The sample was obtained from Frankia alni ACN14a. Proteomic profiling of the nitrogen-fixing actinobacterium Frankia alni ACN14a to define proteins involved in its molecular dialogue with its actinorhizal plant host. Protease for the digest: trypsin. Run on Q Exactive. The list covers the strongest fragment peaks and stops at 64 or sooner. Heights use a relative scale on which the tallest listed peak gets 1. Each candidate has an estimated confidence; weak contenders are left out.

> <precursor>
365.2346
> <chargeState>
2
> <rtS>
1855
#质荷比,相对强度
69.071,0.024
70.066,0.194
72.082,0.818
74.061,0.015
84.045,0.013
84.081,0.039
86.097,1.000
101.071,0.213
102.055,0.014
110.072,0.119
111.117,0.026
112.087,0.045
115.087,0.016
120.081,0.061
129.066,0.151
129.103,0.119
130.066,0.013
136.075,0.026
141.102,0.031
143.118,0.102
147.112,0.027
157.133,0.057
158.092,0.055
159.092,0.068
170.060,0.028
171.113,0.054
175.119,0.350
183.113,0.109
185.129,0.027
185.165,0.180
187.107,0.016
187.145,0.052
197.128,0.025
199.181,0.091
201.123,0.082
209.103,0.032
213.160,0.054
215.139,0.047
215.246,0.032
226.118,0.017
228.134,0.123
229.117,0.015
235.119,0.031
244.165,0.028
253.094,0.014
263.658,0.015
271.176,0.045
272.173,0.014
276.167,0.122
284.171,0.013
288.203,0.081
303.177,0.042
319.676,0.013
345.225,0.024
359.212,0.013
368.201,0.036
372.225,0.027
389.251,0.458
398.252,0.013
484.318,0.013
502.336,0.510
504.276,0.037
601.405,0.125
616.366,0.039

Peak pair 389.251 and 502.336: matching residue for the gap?
It works out to 113.085, which fits leucine or isoleucine (L/I) (residue mass 113.084).

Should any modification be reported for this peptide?
Nope.

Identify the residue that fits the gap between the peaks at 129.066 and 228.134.
The match is valine (V): gap 99.068, residue mass 99.068.

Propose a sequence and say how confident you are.
GAVITLR, very high

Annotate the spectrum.
  72.08 Imm-V
  74.06 Imm-T
  86.10 Imm-L/I
  101.07 a2
  112.09 Imm-R-NH3
  129.07 b2
  143.12 int(AV-CO)
  158.09 y1-NH3
  171.11 int(AV)
  175.12 y1
  185.17 int(VI-CO)
  187.15 int(IT-CO)
  197.13 int(IT-H2O)
  213.16 int(VI)
  215.14 int(IT)
  228.13 b3
  271.18 y2-NH3
  288.20 y2
  372.23 y3-NH3
  389.25 y3
  502.34 y4
  601.41 y5

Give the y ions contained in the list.
y1, y2, y3, y4 and y5.

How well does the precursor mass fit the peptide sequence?
The mass error is +0.2 ppm, as the calculated m/z is 365.2345.